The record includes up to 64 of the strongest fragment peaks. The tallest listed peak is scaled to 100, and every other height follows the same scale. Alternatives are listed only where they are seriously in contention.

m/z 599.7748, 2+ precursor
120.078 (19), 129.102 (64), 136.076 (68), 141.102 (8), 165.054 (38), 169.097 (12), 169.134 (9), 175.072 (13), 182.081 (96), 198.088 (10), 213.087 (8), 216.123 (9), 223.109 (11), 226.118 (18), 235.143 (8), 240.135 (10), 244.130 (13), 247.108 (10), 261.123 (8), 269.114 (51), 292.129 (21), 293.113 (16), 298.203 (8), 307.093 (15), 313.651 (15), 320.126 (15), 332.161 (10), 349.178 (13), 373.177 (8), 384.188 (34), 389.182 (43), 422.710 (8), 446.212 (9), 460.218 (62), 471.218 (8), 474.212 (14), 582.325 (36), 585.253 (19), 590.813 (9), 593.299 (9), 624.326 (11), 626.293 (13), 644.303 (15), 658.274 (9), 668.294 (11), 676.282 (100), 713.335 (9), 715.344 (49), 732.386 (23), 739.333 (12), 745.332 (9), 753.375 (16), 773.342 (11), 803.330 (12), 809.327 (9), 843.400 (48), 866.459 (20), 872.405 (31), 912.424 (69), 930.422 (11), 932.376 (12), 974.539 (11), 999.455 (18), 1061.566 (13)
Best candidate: APYQPSAQSSY
Probability: 98%
PTMs: none; Calculated mass: 1197.5302 Da; Precursor mass error: +4.0 ppm; Matched intensity: 45%; Bond coverage: 8 of 10; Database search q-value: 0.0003; From protein: Protein transport protein Sec24D (SEC24D, O94855); Residues: 98-108; Taxon: Homo sapiens; Observed mass: 1197.535 Da
Assigned peaks:
120.078 19 ?
129.102 64 ?
136.076 68 immonium Y
141.102 8 a2
165.054 38 ?
169.097 12 b2
169.134 9 ?
175.072 13 ?
182.081 96 y1
198.088 10 ?
213.087 8 ?
216.123 9 ?
223.109 11 ?
226.118 18 ?
235.143 8 ?
240.135 10 ?
244.130 13 ?
247.108 10 ?
261.123 8 ?
269.114 51 y2
292.129 21 ?
293.113 16 ?
298.203 8 ?
307.093 15 ?
313.651 15 ?
320.126 15 ?
332.161 10 b3
349.178 13 ?
373.177 8 ?
384.188 34 int QPSA
389.182 43 int PYQ
422.710 8 ?
446.212 9 ?
460.218 62 b4
471.218 8 int PSAQS
474.212 14 ?
582.325 36 ?
585.253 19 ?
590.813 9 ?
593.299 9 ?
624.326 11 ?
626.293 13 b6-H2O
644.303 15 b6
658.274 9 ?
668.294 11 ?
676.282 100 ?
713.335 9 ?
715.344 49 b7
732.386 23 ?
739.333 12 y7
745.332 9 ?
753.375 16 ?
773.342 11 ?
803.330 12 ?
809.327 9 ?
843.400 48 b8
866.459 20 ?
872.405 31 ?
912.424 69 b9-H2O
930.422 11 b9
932.376 12 ?
974.539 11 ?
999.455 18 b10-H2O
1061.566 13 ?

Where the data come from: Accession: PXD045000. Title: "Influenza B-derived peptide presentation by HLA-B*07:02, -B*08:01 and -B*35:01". Organism of origin: Homo sapiens. Conditions of this sample: strain: C1R.B*35:01; material: B-lymphoblastoid cells; genotype: transfected with HLA-B*35:01; treatment: uninfected; extract: HLA class I peptides immunopurified with W6/32 antibody; fraction: pool 8. Was there a digestion step? No, the peptides were measured without protease treatment. Data were collected on Q Exactive.